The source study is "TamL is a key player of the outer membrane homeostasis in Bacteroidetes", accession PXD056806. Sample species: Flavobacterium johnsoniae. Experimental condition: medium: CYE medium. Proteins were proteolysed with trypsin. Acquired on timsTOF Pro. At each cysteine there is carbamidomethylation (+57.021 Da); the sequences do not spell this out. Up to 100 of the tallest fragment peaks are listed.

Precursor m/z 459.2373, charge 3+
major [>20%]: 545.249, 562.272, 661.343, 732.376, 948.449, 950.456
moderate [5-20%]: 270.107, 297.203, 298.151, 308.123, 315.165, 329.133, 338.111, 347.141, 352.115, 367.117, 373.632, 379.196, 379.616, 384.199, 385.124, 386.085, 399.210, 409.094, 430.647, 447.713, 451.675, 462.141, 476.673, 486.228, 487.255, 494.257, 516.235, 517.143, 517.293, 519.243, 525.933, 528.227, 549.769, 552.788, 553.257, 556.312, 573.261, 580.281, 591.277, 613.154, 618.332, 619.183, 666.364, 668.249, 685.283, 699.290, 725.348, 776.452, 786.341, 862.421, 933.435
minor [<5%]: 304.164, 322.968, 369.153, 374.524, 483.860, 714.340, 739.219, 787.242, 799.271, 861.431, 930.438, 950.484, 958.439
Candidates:
#1 TVNLSEAVYSHR (confident, 99%)
Mods: none | Error: +0.6 ppm | Matched intensity: 37% | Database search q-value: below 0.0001 | Order taken from the database: T1-N3, S10-R12
Fragment annotation: 562.27 [y4]; 948.45 [y8]; 732.38 [y6]; 661.34 [y5]; 545.25 [y4-NH3]; 399.21 [y3]; 315.17 [b3]; 930.44 [y8-H2O]; 861.43 [y7]